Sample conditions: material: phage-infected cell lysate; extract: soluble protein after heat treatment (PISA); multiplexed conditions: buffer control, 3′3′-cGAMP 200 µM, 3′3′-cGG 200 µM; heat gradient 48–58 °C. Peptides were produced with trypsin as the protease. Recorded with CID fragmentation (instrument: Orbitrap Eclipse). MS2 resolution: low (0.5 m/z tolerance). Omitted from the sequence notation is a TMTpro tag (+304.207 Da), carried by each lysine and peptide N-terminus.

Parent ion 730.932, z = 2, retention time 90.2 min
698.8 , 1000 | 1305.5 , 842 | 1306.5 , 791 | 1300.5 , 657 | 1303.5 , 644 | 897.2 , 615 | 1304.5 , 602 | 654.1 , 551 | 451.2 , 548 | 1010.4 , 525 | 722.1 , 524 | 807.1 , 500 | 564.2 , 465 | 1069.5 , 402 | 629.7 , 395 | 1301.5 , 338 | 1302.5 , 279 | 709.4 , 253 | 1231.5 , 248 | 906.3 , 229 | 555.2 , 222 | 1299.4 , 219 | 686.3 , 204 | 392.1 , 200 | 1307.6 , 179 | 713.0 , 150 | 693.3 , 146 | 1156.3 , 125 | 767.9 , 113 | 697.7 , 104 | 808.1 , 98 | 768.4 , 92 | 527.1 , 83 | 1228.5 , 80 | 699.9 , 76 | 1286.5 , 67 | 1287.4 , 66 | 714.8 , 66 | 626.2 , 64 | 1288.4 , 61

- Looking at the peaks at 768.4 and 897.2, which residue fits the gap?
  For a gap of 128.8, the match is glutamate (E), with residue mass 129.0.

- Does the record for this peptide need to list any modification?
  No, nothing to report.

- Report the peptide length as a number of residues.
  7 amino acid residues.

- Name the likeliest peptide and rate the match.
  SYVNELK
Est. probability: 99%

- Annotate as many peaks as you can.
  y1 at 451.2 | y2 at 564.2 | y3 at 693.3 | y4 at 807.1 | y5 at 906.3 | y6 at 1069.5 | b1 at 392.1 | b2 at 555.2 | b3 at 654.1 | b4 at 768.4 | b5 at 897.2 | b6 at 1010.4 | a2 at 527.1 | a3 at 626.2 | parent-H2O^2 at 722.1 | y4 13C at 808.1

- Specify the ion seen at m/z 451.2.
  m/z 451.2 is labelled y1, which refers to the last residue (K), charge 1+.

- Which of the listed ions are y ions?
  y1, y2, y3, y4, y5 and y6.